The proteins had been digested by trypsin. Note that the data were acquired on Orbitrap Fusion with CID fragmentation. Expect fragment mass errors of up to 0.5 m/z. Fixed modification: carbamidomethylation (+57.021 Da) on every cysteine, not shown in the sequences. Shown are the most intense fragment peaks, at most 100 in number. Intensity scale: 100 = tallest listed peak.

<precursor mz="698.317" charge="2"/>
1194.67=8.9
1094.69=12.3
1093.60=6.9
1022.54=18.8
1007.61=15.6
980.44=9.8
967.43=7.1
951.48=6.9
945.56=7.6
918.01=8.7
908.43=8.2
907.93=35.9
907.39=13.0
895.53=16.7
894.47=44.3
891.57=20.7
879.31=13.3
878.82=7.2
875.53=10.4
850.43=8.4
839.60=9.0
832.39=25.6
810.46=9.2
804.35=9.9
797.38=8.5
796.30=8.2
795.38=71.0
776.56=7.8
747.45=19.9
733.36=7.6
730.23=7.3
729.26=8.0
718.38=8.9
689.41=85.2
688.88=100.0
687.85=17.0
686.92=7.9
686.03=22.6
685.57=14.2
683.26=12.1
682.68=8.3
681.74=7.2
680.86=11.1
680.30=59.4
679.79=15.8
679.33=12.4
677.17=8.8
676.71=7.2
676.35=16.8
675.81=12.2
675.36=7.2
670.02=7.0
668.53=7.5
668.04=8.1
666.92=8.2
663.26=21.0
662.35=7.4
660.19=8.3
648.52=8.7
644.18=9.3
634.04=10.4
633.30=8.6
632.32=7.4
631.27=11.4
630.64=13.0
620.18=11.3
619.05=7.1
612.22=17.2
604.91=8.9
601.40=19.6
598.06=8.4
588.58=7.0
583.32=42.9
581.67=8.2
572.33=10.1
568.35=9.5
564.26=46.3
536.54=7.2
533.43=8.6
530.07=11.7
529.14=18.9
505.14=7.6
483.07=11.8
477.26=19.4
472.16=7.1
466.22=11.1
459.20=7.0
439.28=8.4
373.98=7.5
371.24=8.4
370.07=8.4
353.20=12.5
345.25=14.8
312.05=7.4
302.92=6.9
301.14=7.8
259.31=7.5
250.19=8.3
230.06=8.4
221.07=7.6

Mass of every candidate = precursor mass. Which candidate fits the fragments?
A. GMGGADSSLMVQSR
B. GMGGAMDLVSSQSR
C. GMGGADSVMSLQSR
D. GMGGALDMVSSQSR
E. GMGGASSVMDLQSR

Chosen: B (GMGGAMDLVSSQSR).

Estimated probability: 0.99
Peak annotations: 459.20 y4-H2O, 477.26 y4, 505.14 b6, 564.26 y5, 620.18 b7, 663.26 y6, 670.02 y13++, 688.88 prec-H2O++, 733.36 b8, 776.56 y7, 832.39 b9, 891.57 y8, 1022.54 y9, 1093.60 y10